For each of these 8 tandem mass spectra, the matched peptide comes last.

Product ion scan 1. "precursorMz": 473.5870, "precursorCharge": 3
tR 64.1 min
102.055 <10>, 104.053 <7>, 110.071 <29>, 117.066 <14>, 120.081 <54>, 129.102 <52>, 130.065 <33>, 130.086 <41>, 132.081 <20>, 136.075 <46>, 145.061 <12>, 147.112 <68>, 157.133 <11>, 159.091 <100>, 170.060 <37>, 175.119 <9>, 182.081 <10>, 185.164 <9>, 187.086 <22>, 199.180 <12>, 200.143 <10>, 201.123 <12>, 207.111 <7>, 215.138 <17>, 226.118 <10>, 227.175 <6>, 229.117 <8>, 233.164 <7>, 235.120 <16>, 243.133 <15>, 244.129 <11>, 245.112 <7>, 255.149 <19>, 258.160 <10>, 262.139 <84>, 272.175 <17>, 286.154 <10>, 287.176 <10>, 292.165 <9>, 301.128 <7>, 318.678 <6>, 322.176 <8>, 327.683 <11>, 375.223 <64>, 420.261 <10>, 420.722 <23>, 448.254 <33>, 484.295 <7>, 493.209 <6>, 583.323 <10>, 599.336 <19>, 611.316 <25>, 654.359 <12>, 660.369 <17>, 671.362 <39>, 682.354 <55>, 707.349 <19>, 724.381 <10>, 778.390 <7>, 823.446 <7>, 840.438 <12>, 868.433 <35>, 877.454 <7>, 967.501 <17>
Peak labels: {"147.112": "y1 +K", "707.349": "y5", "778.390": "y6 +A", "877.454": "y7 +V", "129.102": "y1-H2O", "130.086": "y1-NH3", "292.165": "y2-H2O", "272.175": "a2", "102.055": "imm(E)", "110.071": "imm(H)", "136.075": "imm(Y)", "159.091": "imm(W)"}
Best candidate: WLLEVAPHYYK
Confidence: fairly confident, 90%
Could also be: none found
Modifications: none
Molecular formula: C71H99N15O16
Monoisotopic mass: 1417.7394 Da
Backbone bonds with an ion: 4 of 10
Protein: RNA helicase (l(2)37Cb, Q9VIZ3)
Residues the ladder does not order: W1-E4, P7-Y10

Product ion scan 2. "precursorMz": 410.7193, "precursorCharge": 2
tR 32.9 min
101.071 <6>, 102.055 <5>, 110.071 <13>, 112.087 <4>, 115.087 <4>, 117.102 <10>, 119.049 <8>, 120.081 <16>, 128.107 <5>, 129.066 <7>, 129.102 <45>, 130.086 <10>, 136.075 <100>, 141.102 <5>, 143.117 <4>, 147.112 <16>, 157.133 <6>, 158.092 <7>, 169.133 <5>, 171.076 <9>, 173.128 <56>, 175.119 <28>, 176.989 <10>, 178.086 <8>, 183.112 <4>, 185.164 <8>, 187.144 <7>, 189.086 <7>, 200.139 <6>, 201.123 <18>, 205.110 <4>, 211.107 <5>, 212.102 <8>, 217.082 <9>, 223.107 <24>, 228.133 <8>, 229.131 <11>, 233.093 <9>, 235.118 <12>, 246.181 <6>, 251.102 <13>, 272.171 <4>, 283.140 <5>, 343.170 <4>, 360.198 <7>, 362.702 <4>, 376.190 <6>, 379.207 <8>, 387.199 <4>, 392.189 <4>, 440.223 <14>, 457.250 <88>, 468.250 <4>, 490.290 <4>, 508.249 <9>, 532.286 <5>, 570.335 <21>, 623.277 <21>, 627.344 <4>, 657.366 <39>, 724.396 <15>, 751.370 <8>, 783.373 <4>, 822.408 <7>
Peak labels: {"175.119": "y1 +R", "360.198": "y3 +NA", "457.250": "y4 +P", "229.131": "y4++", "570.335": "y5 +L", "657.366": "y6 +S", "251.102": "b2 +YS", "158.092": "y1-NH3", "343.170": "y3-NH3", "440.223": "y4-NH3", "233.093": "b2-H2O", "223.107": "a2", "173.128": "SL-CO internal", "183.112": "SL-H2O internal", "201.123": "SL internal", "212.102": "PN internal", "283.140": "PNA internal", "112.087": "imm(R-NH3)", "136.075": "imm(Y)"}
Best candidate: YSLPNAR
Confidence: confident, 99%
Could also be: none found
Modifications: none
Molecular formula: C36H57N11O11
Monoisotopic mass: 819.4239 Da
Backbone bonds with an ion: 5 of 6
Residues the ladder does not order: N5-A6

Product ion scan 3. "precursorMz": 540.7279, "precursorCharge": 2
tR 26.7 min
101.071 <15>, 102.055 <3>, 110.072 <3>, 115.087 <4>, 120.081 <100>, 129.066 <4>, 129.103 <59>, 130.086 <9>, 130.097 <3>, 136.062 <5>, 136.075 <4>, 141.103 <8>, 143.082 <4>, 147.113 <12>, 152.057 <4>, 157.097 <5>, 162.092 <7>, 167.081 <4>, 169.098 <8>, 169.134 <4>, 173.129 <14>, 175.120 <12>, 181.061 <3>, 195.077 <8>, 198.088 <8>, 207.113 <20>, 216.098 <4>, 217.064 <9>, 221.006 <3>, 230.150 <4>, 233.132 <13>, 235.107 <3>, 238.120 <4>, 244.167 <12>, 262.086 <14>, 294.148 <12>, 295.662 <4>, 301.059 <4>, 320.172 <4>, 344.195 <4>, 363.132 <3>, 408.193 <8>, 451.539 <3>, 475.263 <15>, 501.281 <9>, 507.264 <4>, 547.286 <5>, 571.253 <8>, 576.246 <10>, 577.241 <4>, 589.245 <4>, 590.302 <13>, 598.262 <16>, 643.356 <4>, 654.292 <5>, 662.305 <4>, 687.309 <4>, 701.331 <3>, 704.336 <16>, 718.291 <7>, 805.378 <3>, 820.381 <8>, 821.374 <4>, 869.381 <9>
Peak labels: {"147.113": "y1 +K", "294.148": "y2 +M(ox)", "408.193": "y3 +N", "571.253": "y4 +Y", "718.291": "y5 +M(ox)", "235.107": "b2 +FS", "129.103": "y1-H2O", "130.086": "y1-NH3", "230.150": "y2-CH4SO", "344.195": "y3-CH4SO", "654.292": "y5-CH4SO", "869.381": "y7-CH4SO", "207.113": "a2", "363.132": "SQM(ox) internal", "101.071": "imm(Q)", "120.081": "imm(F)", "136.075": "imm(Y)"}
Best candidate: FSQM(ox)YNM(ox)K
Confidence: confident, 99%
Could also be: none found
Modifications: oxidation on M4 and oxidation on M7
Molecular formula: C46H69N11O15S2
Monoisotopic mass: 1079.4416 Da
Backbone bonds with an ion: 6 of 7
Protein: Zinc finger protein ZIPIC (ZIPIC, Q9VAB8)
Residues the ladder does not order: F1-S2

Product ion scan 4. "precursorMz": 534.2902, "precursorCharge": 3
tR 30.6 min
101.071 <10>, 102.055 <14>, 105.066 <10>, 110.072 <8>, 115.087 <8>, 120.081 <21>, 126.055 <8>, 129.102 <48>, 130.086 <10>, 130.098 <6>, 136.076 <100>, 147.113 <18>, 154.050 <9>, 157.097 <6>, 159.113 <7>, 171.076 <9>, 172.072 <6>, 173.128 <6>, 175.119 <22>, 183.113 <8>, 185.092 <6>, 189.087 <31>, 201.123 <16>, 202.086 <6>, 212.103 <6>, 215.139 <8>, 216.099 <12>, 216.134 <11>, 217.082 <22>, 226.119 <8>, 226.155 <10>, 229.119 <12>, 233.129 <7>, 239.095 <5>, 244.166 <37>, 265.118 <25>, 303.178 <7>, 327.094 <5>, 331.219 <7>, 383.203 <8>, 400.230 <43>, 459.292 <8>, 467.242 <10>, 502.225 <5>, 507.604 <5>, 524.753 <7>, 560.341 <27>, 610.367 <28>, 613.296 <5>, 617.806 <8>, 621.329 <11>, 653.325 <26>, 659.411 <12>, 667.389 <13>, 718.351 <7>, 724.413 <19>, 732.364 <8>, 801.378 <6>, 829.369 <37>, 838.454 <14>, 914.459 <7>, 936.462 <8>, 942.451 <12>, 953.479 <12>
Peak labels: {"147.113": "y1 +K", "244.166": "y2 +P", "459.292": "y4 +SK", "560.341": "y5 +T", "659.411": "y6 +V", "217.082": "b2 +SE", "502.225": "b4 +ER", "829.369": "b7 +PTE", "942.451": "b8 +I", "129.102": "y1-H2O", "130.086": "y1-NH3", "226.155": "y2-H2O", "189.087": "a2", "801.378": "a7", "914.459": "a8", "383.203": "ERP internal", "102.055": "imm(E)"}
Best candidate: SEERPTEIVTSKPK
Confidence: confident, 99%
Could also be: none found
Modifications: none
Molecular formula: C68H117N19O25
Monoisotopic mass: 1599.8468 Da
Backbone bonds with an ion: 8 of 13
Protein: Protein slender lobes (sle, Q8INM3)
Residues the ladder does not order: S1-E2, E3-R4, P5-E7, S11-K12

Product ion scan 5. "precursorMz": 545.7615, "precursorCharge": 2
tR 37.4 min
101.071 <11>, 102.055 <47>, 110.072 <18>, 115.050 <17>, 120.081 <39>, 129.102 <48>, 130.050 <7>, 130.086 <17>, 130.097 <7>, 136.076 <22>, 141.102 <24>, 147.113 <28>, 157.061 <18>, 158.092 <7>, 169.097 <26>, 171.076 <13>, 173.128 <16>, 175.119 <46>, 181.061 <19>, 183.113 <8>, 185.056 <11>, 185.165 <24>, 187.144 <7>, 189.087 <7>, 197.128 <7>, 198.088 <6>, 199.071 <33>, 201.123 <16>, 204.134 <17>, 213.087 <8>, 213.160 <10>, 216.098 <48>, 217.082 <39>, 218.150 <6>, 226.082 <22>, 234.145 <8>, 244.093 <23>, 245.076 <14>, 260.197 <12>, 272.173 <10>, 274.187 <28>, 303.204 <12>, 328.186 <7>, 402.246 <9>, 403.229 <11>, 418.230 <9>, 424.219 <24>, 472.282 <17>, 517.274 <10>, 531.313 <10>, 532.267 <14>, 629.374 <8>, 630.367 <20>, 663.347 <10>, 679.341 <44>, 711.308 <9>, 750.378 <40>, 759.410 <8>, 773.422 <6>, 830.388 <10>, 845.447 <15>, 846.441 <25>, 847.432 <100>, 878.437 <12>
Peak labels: {"175.119": "y1 +R", "274.187": "y2 +V", "403.229": "y3 +E", "532.267": "y4 +E", "679.341": "y5 +F", "750.378": "y6 +A", "847.432": "y7 +P", "424.219": "y7++", "244.093": "b2 +NE", "158.092": "y1-NH3", "226.082": "b2-H2O", "216.098": "a2", "102.055": "imm(E)", "120.081": "imm(F)"}
Best candidate: NEPAFEEVR
Confidence: confident, 99%
Could also be: none found
Modifications: none
Molecular formula: C47H71N13O17
Monoisotopic mass: 1089.5091 Da
Backbone bonds with an ion: 7 of 8
Residues the ladder does not order: N1-E2

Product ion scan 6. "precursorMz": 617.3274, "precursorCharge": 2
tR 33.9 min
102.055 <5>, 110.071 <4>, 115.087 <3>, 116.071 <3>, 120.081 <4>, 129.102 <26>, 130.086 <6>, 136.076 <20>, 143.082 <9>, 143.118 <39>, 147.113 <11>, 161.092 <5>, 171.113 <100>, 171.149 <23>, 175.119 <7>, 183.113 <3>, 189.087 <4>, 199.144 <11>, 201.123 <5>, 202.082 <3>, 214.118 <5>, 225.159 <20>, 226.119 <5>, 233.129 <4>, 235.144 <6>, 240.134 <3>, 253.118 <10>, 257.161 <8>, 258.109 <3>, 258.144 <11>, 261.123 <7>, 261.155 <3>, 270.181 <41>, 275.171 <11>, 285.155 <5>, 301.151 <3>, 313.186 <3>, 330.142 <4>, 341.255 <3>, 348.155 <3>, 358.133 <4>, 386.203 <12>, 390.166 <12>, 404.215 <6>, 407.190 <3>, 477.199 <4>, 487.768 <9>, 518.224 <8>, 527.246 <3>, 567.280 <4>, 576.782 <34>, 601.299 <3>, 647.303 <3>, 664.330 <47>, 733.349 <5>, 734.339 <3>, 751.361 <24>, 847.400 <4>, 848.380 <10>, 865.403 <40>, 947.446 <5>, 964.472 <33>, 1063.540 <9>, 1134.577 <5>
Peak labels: {"147.113": "y1 +K", "275.171": "y2 +Q", "404.215": "y3 +E", "567.280": "y4 +Y", "664.330": "y5 +P", "751.361": "y6 +S", "865.403": "y7 +N", "964.472": "y8 +V", "1063.540": "y9 +V", "1134.577": "y10 +A", "171.113": "b2 +VA", "270.181": "b3 +V", "129.102": "y1-H2O", "130.086": "y1-NH3", "257.161": "y2-H2O", "258.144": "y2-NH3", "386.203": "y3-H2O", "647.303": "y5-NH3", "733.349": "y6-H2O", "734.339": "y6-NH3", "847.400": "y7-H2O", "848.380": "y7-NH3", "947.446": "y8-NH3", "143.118": "a2", "171.149": "VV-CO internal", "199.144": "VV internal", "202.082": "NS internal", "214.118": "VN internal", "233.129": "PY-CO internal", "258.109": "EQ internal", "261.123": "PY internal", "301.151": "VNS internal", "313.186": "VVN internal", "330.142": "SPY-H2O internal", "348.155": "SPY internal", "390.166": "PYE internal", "477.199": "SPYE internal", "518.224": "PYEQ internal", "102.055": "imm(E)", "136.076": "imm(Y)"}
Best candidate: VAVVNSPYEQK
Confidence: confident, 99%
Could also be: none found
Modifications: none
Molecular formula: C55H88N14O18
Monoisotopic mass: 1232.6401 Da
Backbone bonds with an ion: 10 of 10
Protein: LD38375p (Dmel\CG7728, Q9VVC9)
Residues the ladder does not order: none

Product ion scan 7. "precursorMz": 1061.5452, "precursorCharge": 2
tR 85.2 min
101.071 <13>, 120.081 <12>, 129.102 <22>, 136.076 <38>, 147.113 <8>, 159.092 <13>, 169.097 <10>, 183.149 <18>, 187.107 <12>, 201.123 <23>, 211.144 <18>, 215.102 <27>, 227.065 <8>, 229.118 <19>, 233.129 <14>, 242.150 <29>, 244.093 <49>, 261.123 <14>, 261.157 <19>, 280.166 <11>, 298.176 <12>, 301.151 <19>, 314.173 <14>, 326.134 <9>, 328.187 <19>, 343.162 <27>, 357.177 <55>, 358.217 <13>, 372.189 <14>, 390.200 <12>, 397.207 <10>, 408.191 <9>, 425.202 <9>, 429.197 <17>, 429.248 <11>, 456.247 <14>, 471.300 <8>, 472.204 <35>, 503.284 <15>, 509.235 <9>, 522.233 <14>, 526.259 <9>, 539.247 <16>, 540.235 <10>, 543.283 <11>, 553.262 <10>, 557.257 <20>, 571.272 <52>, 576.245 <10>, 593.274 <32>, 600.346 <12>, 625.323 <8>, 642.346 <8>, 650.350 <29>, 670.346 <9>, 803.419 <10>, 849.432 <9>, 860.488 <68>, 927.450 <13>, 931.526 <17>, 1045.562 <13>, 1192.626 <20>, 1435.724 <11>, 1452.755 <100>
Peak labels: {"147.113": "y1 +K", "261.157": "y2 +N", "390.200": "y3 +E", "503.284": "y4 +L", "650.350": "y5 +F", "860.488": "y7 +PI", "931.526": "y8 +A", "1045.562": "y9 +N", "1192.626": "y10 +F", "1452.755": "y12 +PY", "215.102": "b2 +VD", "328.187": "b3 +I", "456.247": "b4 +Q", "571.272": "b5 +D", "670.346": "b6 +V", "129.102": "y1-H2O", "372.189": "y3-H2O", "1435.724": "y12-NH3", "553.262": "b5-H2O", "187.107": "a2", "642.346": "a6", "169.097": "AP internal", "183.149": "PI-CO internal", "201.123": "DI-CO internal", "211.144": "PI internal", "229.118": "DI internal", "233.129": "PY-CO internal", "242.150": "IQ internal", "244.093": "QD internal", "261.123": "PY internal", "343.162": "QDV internal", "357.177": "DIQ internal", "408.191": "PYF internal", "429.248": "APIF internal", "471.300": "PIFL internal", "472.204": "DIQD internal", "522.233": "PYFN internal", "593.274": "PYFNA internal", "101.071": "imm(Q)", "120.081": "imm(F)", "136.076": "imm(Y)"}
Best candidate: VDIQDVPYFNAPIFLENK
Confidence: confident, 99%
Could also be: none found
Modifications: none
Molecular formula: C100H148N22O29
Monoisotopic mass: 2121.0783 Da
Backbone bonds with an ion: 14 of 17
Protein: H/ACA ribonucleoprotein complex subunit 1 (Gar1, Q7KVQ0)
Residues the ladder does not order: V1-D2, P7-Y8, P12-I13

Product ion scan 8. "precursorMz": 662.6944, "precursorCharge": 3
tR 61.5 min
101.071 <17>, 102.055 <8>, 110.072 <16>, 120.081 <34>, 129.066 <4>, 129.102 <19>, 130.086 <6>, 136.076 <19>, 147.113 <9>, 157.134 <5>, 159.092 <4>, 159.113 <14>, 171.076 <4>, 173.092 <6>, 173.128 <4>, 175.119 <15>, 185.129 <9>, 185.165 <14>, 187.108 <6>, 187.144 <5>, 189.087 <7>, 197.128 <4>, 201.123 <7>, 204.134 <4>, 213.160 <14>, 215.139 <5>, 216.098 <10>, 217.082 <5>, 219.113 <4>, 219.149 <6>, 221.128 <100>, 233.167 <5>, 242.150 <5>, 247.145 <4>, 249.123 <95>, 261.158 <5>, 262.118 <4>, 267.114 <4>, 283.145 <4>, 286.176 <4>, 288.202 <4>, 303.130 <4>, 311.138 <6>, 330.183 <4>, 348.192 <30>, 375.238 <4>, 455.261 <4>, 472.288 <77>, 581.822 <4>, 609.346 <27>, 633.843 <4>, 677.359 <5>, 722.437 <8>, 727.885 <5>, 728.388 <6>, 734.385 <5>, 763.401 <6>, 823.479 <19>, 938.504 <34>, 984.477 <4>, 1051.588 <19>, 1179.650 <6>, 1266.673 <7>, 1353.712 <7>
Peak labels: {"175.119": "y1 +R", "288.202": "y2 +I", "375.238": "y3 +S", "472.288": "y4 +P", "609.346": "y5 +H", "722.437": "y6 +L", "823.479": "y7 +T", "938.504": "y8 +D", "1051.588": "y9 +I", "1179.650": "y10 +Q", "1266.673": "y11 +S", "633.843": "y11++", "1353.712": "y12 +S", "677.359": "y12++", "727.885": "y13++ +T", "763.401": "y14++ +A", "249.123": "b2 +TF", "348.192": "b3 +V", "455.261": "y4-NH3", "330.183": "b3-H2O", "221.128": "a2", "157.134": "LA-CO internal", "171.076": "TS-H2O internal", "173.092": "AT internal", "173.128": "SI-CO internal", "185.129": "LA internal", "185.165": "VL-CO internal", "187.144": "TL-CO internal", "189.087": "TS internal", "197.128": "TL-H2O internal", "201.123": "SI internal", "213.160": "VL internal", "215.139": "TL internal", "216.098": "SQ internal", "217.082": "DT internal", "219.149": "FV-CO internal", "242.150": "QI internal", "247.145": "FV internal", "286.176": "LAT internal", "303.130": "SSQ internal", "101.071": "imm(Q)", "110.072": "imm(H)", "120.081": "imm(F)", "728.388": "y13++ isotope"}
Best candidate: TFVLATSSQIDTLHPSIR
Confidence: confident, 99%
Could also be: none found
Modifications: none
Molecular formula: C88H144N24O28
Monoisotopic mass: 1985.0582 Da
Backbone bonds with an ion: 16 of 17
Protein: LD25466p (Dmel\CG5776, Q9VK63)
Residues the ladder does not order: T1-F2

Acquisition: This sample is of Drosophila melanogaster origin. The protease used was trypsin. Spectra from Q Exactive, fragmentation method HCD.